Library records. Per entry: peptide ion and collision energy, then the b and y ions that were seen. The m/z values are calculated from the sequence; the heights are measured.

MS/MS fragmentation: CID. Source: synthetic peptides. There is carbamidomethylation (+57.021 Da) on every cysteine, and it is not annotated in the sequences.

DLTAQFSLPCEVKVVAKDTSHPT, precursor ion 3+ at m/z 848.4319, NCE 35
1008.017[999] = y18 2+
934.483[971] = y17 2+
834.425[633] = y15 2+
1072.046[450] = y19 2+
1164.089[366] = b21 2+
1107.565[352] = y20 2+
890.967[324] = y16 2+
1212.615[225] = b22 2+
1001.519[169] = b18 2+
1158.089[113] = y21 2+
676.330[98] = b6
763.362[98] = b7
785.898[98] = y14 2+
330.166[56] = b3
529.262[56] = b5
542.257[56] = y5
785.379[56] = y7
794.906[56] = b14 2+
856.416[56] = y8
876.446[56] = b8
955.484[56] = y9
591.828[42] = y11 2+
641.362[42] = y12 2+
657.284[42] = y6
745.371[42] = b13 2+
1054.553[42] = y10
401.203[28] = b4
441.209[28] = y4
527.780[28] = y10 2+
705.883[28] = y13 2+
879.958[28] = b16 2+
1052.043[28] = b19 2+
1214.631[28] = y22 2+
973.499[14] = b9

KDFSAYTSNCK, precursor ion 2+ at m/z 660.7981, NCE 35
1192.494[999] = y10
1077.467[699] = y9
772.329[687] = y6
609.266[549] = y5
930.399[537] = y8
843.367[387] = y7
508.218[262] = y4
712.330[237] = b6
549.267[212] = b5
1174.483[150] = b10
813.378[137] = b7
244.129[125] = b2
307.143[125] = y2
1014.453[125] = b9
391.198[112] = b3
421.186[112] = y3
478.230[75] = b4
900.410[62] = b8
587.745[50] = b10 2+
356.669[25] = b6 2+
407.193[25] = b7 2+
422.187[12] = y7 2+

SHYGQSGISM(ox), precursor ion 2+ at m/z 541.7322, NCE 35
830.379[999] = b8
253.085[629] = y2
917.411[320] = b9
510.223[230] = y5
573.242[170] = b5
166.053[110] = y1
660.274[100] = b6
423.191[70] = y4
858.366[70] = y8
225.098[60] = b2
717.295[60] = b7
366.169[40] = y3
388.162[40] = b3
459.209[30] = b9 2+
445.183[20] = b4
695.303[20] = y7
638.281[10] = y6

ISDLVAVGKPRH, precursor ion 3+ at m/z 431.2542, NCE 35
589.836[999] = y11 2+
546.320[879] = y10 2+
488.806[150] = y9 2+
594.347[140] = y5
201.123[110] = b2
409.231[60] = y3
599.340[50] = b6
156.077[30] = y1
316.150[30] = b3
382.730[30] = y7 2+
297.677[20] = y5 2+
347.211[20] = y6 2+
537.326[20] = y4
568.843[20] = b11 2+
528.303[10] = b5

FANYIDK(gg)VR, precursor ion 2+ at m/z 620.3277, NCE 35
744.436[999] = y5
631.352[739] = y4
511.275[579] = y7 2+
516.325[290] = y3
907.500[290] = y6
496.219[220] = b4
1021.543[200] = y7
609.303[180] = b5
333.156[150] = b3
1065.536[150] = b8
546.793[130] = y8 2+
724.330[130] = b6
274.187[120] = y2
966.468[70] = b7
1092.580[70] = y8
219.113[50] = b2
454.253[30] = y6 2+
533.272[30] = b8 2+
175.119[20] = y1
372.722[20] = y5 2+
483.738[20] = b7 2+

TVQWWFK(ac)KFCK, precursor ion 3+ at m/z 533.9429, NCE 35
700.353[999] = y9 2+
701.341[310] = b5
636.323[230] = y8 2+
201.123[80] = b2
329.182[20] = b3
450.244[20] = y6 2+
515.261[20] = b4
543.284[20] = y7 2+
749.887[20] = y10 2+

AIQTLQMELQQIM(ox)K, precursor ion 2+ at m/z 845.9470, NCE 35
1164.575[999] = y9
535.291[719] = y4
1036.517[666] = y8
1028.544[648] = b9
663.349[614] = y5
905.476[579] = y7
1156.603[579] = b10
776.433[456] = y6
753.886[403] = y12 2+
1397.746[403] = b12
915.460[350] = b8
1284.662[315] = b11
407.232[280] = y3
786.418[280] = b7
1544.781[280] = b13
527.319[245] = b5
294.148[228] = y2
1378.707[193] = y11
518.762[175] = y8 2+
1277.659[175] = y10
414.235[123] = b4
655.377[123] = b6
313.187[53] = b3
453.242[35] = y7 2+
810.428[35] = y13 2+
639.333[18] = y10 2+
689.857[18] = y11 2+

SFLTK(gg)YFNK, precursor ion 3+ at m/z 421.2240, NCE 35
514.282[999] = y7 2+
235.108[250] = b2
457.740[250] = y6 2+
571.287[220] = y4
408.224[170] = y3
346.192[100] = b5 2+
407.216[90] = y5 2+
348.192[70] = b3
449.239[60] = b4
261.156[40] = y2
587.816[40] = y8 2+
147.113[20] = y1
286.147[20] = y4 2+
558.280[20] = b8 2+
501.258[10] = b7 2+
691.377[10] = b5

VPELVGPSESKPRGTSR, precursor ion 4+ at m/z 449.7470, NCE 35
566.304[999] = y16 3+
420.220[575] = y4
533.953[325] = y15 3+
401.238[175] = y7 2+
490.939[175] = y14 3+
629.829[150] = y12 2+
552.791[100] = y10 2+
601.318[75] = y11 2+
679.363[75] = y13 2+
296.839[50] = y8 3+
337.191[50] = y6 2+
339.853[50] = y9 3+
439.255[50] = b4
509.275[50] = y9 2+
735.905[50] = y14 2+
197.128[25] = b2
444.754[25] = y8 2+
453.244[25] = y13 3+
538.324[25] = b5
595.345[25] = b6

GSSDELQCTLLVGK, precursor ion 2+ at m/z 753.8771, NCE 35
1303.620[999] = b12
918.508[480] = y8
790.449[430] = y7
1204.551[260] = b11
1031.592[250] = y9
416.287[200] = y4
303.203[190] = y3
717.305[150] = b7
1091.467[130] = b10
589.246[120] = b6
630.419[120] = y6
681.850[120] = y12 2+
529.371[100] = y5
1160.634[100] = y10
877.336[60] = b8
476.162[40] = b5
978.383[40] = b9
1275.661[40] = y11
1360.641[40] = b13
638.334[30] = y11 2+
347.120[20] = b4

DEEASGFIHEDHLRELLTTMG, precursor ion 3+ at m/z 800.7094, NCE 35
1097.524[999] = b19 2+
996.477[749] = b17 2+
1078.526[702] = y19 2+
1014.004[624] = y18 2+
978.486[531] = y17 2+
1047.000[531] = b18 2+
776.383[515] = y13 2+
939.935[312] = b16 2+
707.853[265] = y12 2+
764.386[172] = y7
934.970[140] = y16 2+
736.278[125] = b7
740.821[125] = b13 2+
684.279[94] = b12 2+
1033.571[94] = y9
374.119[78] = b3
409.175[78] = y4
445.157[78] = b4
585.819[78] = y10 2+
906.459[78] = y15 2+
986.421[78] = b9
245.077[62] = b2
308.127[62] = y3
635.343[62] = y6
643.332[62] = y11 2+
883.392[62] = b15 2+
920.487[62] = y8
1115.464[62] = b10
522.259[47] = y5
558.236[47] = b10 2+
818.871[47] = b14 2+
832.925[47] = y14 2+
517.289[31] = y9 2+
532.189[31] = b5
589.210[31] = b6
615.749[31] = b11 2+
849.362[31] = b8
1143.047[31] = y20 2+
1170.630[31] = y10
1230.491[31] = b11
1285.657[31] = y11
460.747[16] = y8 2+
493.714[16] = b9 2+

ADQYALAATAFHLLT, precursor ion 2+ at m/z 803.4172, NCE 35
743.888[999] = b14 2+
687.346[460] = b13 2+
630.361[220] = y5
1373.685[170] = b13
701.398[110] = y6
662.314[100] = b6
733.352[100] = b7
873.483[100] = y8
1260.601[100] = b12
905.436[90] = b9
944.520[80] = y9
1057.604[50] = y10
1123.542[50] = b11
483.293[40] = y4
549.230[30] = b5
976.473[30] = b10
478.193[20] = b4
1128.641[20] = y11
346.234[10] = y3

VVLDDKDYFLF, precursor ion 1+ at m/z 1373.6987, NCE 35
1208.620[999] = b10
1095.536[509] = b9
948.467[360] = b8
785.404[220] = b7
947.451[160] = y7
670.377[130] = b6
1175.562[110] = y9
832.424[80] = y6
1062.478[50] = y8
426.239[30] = y3
542.282[30] = b5